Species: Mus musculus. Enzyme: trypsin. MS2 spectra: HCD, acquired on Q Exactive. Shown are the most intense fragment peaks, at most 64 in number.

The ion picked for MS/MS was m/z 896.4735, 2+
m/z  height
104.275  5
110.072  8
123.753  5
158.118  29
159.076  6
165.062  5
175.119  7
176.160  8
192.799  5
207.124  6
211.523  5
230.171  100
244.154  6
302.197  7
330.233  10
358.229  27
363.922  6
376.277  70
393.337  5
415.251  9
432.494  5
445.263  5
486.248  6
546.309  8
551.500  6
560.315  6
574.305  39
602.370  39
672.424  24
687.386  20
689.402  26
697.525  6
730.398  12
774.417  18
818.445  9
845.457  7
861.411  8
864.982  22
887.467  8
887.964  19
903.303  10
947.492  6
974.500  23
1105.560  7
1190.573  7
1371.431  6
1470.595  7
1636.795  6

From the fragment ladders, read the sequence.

At charge 2+, a precursor m/z of 896.4735 gives a neutral mass of 1790.932 Da.

We read the y series from the C-terminus, starting from water plus a proton (19.018):
y1 376.277: +357.259 = K(+229.16)
y3 602.370: +226.093 = maybe E + P; order not shown
y4 689.402: +87.032 = S
y5 818.445: +129.043 = E
y6 947.492: +129.047 = E
y8 1105.560: +158.068 = maybe A + S, or G + T; order not shown
Delta mass, final y ion to intact peptide (MH+): 686.38 = a gap (residues unknown)

Starting from a proton (1.007), the b series reads from the N-terminus:
b1 358.229: +357.222 = Q with the terminal +229.16
b2 445.263: +87.034 = S
b3 574.305: +129.042 = E
b4 687.386: +113.081 = L/I
b5 774.417: +87.031 = S
b6 845.457: +71.040 = A
b7 974.500: +129.043 = E
b9 1190.573: +216.073 = maybe D + T, or E + S; order not shown
Between the last b ion and the whole peptide (MH+ - H2O): 583.36 = a gap (residues unknown)

What the steps support is [+229.1629]-QSELSAEES(226.093 Da)K[+229.1629]; they leave the rest open. Mass does not tell L from I, so L stands for either.

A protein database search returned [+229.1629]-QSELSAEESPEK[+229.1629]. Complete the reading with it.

The gap of 226.093 is PE, calculated 226.095.
Its calculated mass is 1790.930 Da, and the precursor gives 1790.932.

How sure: 99%
Ions assigned: 159.076 = internal-SA, 230.171 = whole tag, 330.233 = a1, 358.229 = b1, 376.277 = y1, 445.263 = b2, 546.309 = a3, 574.305 = b3, 602.370 = y3, 687.386 = b4, 689.402 = y4, 774.417 = b5, 818.445 = y5, 845.457 = b6, 887.467 = p-18^2+, 887.964 = p-17^2+, 947.492 = y6, 974.500 = b7, 1105.560 = y8, 1190.573 = b9